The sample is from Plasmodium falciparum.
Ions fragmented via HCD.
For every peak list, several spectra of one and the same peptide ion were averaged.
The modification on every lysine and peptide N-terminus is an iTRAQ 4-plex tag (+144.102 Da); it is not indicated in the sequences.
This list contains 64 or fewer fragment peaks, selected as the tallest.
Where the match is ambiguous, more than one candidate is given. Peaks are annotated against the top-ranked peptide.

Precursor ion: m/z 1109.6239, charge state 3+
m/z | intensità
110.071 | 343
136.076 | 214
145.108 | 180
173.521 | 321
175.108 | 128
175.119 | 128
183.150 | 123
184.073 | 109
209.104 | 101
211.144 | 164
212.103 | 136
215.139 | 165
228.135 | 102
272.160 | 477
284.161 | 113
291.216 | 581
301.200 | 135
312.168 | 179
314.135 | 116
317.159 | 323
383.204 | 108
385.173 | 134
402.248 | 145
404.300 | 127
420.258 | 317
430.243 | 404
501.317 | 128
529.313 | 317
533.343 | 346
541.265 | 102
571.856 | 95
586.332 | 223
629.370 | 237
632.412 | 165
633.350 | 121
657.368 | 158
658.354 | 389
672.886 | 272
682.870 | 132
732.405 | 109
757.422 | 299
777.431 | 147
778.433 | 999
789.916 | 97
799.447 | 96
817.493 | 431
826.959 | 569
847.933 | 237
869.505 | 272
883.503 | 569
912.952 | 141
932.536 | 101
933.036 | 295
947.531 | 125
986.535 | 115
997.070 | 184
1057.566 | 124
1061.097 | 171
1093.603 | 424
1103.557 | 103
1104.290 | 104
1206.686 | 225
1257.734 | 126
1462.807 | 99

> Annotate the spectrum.
145.108 -> intact tag; 183.150 -> int(PI-CO); 211.144 -> int(PI); 212.103 -> int(PN); 228.135 -> int(VQ); 291.216 -> y1; 317.159 -> b2; 402.248 -> a3; 420.258 -> y2; 430.243 -> b3; 501.317 -> a4; 529.313 -> b4; 533.343 -> y3; 571.856 -> b8 2+; 629.370 -> b9 2+; 632.412 -> y4; 658.354 -> b5; 672.886 -> b10 2+; 757.422 -> b6; 778.433 -> b12 2+; 817.493 -> y6; 826.959 -> b13 2+; 883.503 -> b14 2+; 933.036 -> b15 2+; 997.070 -> b16 2+; 1061.097 -> b17 2+; 1093.603 -> y8; 1206.686 -> y9; 1257.734 -> b9; 1462.807 -> y11

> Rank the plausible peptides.
1. GDLVEVIKDSPNPIVQQLFEGQVIEK: 0.99

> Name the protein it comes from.
Myosin-A (MyoA, Q8IDR3), residues 607 to 632.

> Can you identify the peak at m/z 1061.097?
m/z: 1061.097 | Ion: b17 2+ | Description: the first 17 residues (GDLVEVIKDSPNPIVQQ), charge 2+

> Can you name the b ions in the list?
b2, b3, b4, b5, b6, b8, b9, b10, b12, b13, b14, b15, b16 and b17.

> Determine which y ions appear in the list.
y1, y2, y3, y4, y6, y8, y9 and y11.